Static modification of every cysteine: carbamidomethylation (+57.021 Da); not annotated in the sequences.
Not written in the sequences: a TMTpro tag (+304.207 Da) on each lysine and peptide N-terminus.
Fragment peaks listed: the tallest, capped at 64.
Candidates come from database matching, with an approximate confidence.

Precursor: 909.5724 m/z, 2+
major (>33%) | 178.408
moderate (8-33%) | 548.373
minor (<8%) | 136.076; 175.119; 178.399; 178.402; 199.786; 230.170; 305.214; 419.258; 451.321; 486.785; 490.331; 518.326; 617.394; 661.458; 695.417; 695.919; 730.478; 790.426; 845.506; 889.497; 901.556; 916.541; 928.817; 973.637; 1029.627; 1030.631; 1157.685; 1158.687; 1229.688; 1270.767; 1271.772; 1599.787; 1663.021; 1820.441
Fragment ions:
* 451.321 = y1 +K
* 548.373 = y2 +P
* 661.458 = y3 +L
* 973.637 = y6 +ALQ
* 419.258 = b1 +N
* 518.326 = b2 +V
* 617.394 = b3 +V
* 730.478 = b4 +L
* 845.506 = b5 +D
* 916.541 = b6 +A
* 1029.627 = b7 +L
* 1157.685 = b8 +Q
* 1270.767 = b9 +L
* 490.331 = a2
* 305.214 = intact tag
Interpretation: NVVLDALQLPK (confidence 99%)
PTMs: only the fixed ones
Calculated mass: 1817.1272 Da
Matched intensity: 26%
Observed mass: 1817.130 Da
Stretches of unproven order: none

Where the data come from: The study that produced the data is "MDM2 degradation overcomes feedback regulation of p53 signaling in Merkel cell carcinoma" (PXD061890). The sample comes from Homo sapiens. Proteolysis: trypsin. Fragmentation: HCD; instrument: Orbitrap Fusion Lumos.